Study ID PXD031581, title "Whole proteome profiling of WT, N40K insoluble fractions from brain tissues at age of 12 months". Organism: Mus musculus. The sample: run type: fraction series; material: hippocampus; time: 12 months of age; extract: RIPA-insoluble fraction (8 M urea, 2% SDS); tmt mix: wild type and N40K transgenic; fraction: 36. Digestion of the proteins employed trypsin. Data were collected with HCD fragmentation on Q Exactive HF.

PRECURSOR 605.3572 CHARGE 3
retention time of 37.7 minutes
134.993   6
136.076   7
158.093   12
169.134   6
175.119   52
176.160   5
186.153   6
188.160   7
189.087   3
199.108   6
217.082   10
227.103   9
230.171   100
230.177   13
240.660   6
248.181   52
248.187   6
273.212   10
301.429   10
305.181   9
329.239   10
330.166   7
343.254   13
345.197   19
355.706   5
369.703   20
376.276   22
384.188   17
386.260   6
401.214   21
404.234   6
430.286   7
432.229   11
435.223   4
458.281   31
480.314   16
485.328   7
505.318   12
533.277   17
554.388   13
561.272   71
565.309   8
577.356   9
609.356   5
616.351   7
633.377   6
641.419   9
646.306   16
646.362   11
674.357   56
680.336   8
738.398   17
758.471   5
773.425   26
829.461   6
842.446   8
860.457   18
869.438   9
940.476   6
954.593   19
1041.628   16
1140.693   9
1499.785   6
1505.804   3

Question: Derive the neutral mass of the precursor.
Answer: 1813.050 Da, i.e. (m/z − 1.00728) × 3.

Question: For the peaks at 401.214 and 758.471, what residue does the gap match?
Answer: Peak-to-peak difference 357.257; matches lysine (K) with a TMT 6/10/11-plex tag, residue mass 357.258.

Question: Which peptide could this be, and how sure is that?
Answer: {"[TMT6plex]-N[Deamidated]SELVSPVK[TMT6plex]PER": "99%"}

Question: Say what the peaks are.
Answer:
- 158.093: y1-NH3
- 175.119: y1
- 189.087: int SE-CO
- 199.108: int PE-CO
- 217.082: int SE
- 227.103: int PE
- 230.171: cleaved tag
- 330.166: int SEL
- 345.197: b1
- 384.188: y3-NH3
- 401.214: y3
- 404.234: a2
- 432.229: b2
- 533.277: a3
- 554.388: int PVK[TMT6plex]
- 561.272: b3
- 641.419: int SPVK[TMT6plex]
- 646.362: a4
- 674.357: b4
- 758.471: y4
- 773.425: b5
- 842.446: b6-H2O
- 860.457: b6
- 940.476: b7-NH3
- 954.593: y6
- 1041.628: y7
- 1140.693: y8

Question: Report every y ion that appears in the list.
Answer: y1, y3, y4, y6, y7 and y8.

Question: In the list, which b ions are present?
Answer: b1, b2, b3, b4, b5 and b6.

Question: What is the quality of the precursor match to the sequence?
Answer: The calculated m/z is 605.3523, so the error is +8.1 ppm.

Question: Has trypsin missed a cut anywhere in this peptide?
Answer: None.